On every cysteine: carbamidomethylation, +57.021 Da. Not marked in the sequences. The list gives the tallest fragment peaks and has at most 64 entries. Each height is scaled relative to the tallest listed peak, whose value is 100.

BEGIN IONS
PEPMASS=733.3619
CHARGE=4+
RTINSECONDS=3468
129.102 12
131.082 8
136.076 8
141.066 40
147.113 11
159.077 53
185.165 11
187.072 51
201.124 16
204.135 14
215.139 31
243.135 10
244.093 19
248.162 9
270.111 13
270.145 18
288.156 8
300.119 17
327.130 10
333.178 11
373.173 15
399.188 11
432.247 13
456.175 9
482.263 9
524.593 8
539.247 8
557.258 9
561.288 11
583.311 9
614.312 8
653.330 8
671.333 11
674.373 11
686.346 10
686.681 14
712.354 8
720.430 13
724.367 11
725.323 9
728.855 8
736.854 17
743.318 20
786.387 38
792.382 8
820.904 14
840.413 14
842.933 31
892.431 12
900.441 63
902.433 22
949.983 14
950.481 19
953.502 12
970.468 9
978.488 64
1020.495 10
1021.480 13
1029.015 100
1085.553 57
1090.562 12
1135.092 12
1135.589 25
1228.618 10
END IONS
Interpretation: GEGTESTVITGVDIVMNHHLQETSFTK [0.99]
Calculated mass: 2929.4128 Da
Intensity explained: 73%
Order not shown by the fragments: G1-E2, T4-T7, S24-F25
Marked peaks: 147.113 (y1) | 248.162 (y2) | 482.263 (y4) | 583.311 (y5) | 712.354 (y6) | 840.413 (y7) | 953.502 (y8) | 1090.562 (y9) | 614.312 (y10^2) | 671.333 (y11^2) | 736.854 (y12^2) | 786.387 (y13^2) | 524.593 (y13^3) | 842.933 (y14^2) | 900.441 (y15^2) | 949.983 (y16^2) | 978.488 (y17^2) | 1029.015 (y18^2) | 686.346 (y18^3) | 1085.553 (y19^2) | 1135.092 (y20^2) | 187.072 (b2) | 244.093 (b3) | 129.102 (y1-H2O) | 1020.495 (y18-NH3^2) | 327.130 (b4-H2O) | 456.175 (b5-H2O) | 743.318 (b8-H2O) | 159.077 (a2) | 728.855 (prec-H2O^4) | 201.124 (int TV) | 215.139 (int IT) | 270.145 (int STV-H2O) | 288.156 (int STV) | 373.173 (int TGVD) | 686.681 (y18^3 M+1) | 950.481 (y16^2 M+1) | 1135.589 (y20^2 M+1)

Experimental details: Organism of origin: Homo sapiens. Tandem mass spectra were obtained by HCD.